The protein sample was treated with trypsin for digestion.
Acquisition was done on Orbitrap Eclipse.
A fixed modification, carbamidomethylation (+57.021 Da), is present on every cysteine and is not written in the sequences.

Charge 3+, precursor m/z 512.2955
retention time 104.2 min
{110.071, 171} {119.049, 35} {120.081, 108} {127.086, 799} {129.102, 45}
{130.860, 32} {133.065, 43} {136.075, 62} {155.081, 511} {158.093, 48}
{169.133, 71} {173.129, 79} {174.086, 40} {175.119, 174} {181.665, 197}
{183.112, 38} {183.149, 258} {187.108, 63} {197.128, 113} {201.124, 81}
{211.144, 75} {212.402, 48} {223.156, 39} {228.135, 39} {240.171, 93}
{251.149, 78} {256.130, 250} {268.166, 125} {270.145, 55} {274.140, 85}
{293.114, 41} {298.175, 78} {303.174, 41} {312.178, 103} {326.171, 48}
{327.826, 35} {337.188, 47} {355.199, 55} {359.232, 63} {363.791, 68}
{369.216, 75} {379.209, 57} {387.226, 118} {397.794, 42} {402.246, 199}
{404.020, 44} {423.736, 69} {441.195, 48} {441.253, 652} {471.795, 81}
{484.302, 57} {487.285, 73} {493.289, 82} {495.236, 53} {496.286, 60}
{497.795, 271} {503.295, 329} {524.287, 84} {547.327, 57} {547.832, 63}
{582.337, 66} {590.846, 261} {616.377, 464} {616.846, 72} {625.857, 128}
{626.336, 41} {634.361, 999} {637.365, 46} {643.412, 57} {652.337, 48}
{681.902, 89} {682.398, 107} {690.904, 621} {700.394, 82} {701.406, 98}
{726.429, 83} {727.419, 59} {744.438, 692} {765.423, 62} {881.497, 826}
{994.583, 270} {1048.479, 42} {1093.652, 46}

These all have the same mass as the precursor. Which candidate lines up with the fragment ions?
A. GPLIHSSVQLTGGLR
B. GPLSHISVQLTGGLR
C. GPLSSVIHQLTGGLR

Choice C, GPLSSVIHQLTGGLR. How many b and y ions match? 10 for A, 12 for B and 17 for C.

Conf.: 99%
Fragment annotation:
110.071,Imm-H
127.086,a2
155.081,b2
158.093,y1-NH3
173.129,internal LS-CO
175.119,y1
183.112,internal LS-H2O
183.149,internal PL-CO
187.108,internal SV
201.124,internal LS
211.144,internal PL
223.156,internal IH-CO
228.135,internal GGL
240.171,a3
251.149,internal IH
256.130,internal SSV-H2O
268.166,b3
274.140,internal SSV
298.175,internal PLS
337.188,b4-H2O
355.199,b4
379.209,internal IHQ
387.226,internal LSSV
402.246,y4
441.253,y8++
493.289,y14+++
497.795,y9++
503.295,y5
547.327,y10++
547.832,y10++ iso1
582.337,y11-NH3++
590.846,y11++
616.377,y6
634.361,y12++
681.902,y13-H2O++
682.398,y13-H2O++ iso1
690.904,y13++
726.429,y7-H2O
744.438,y7
881.497,y8
994.583,y9
1093.652,y10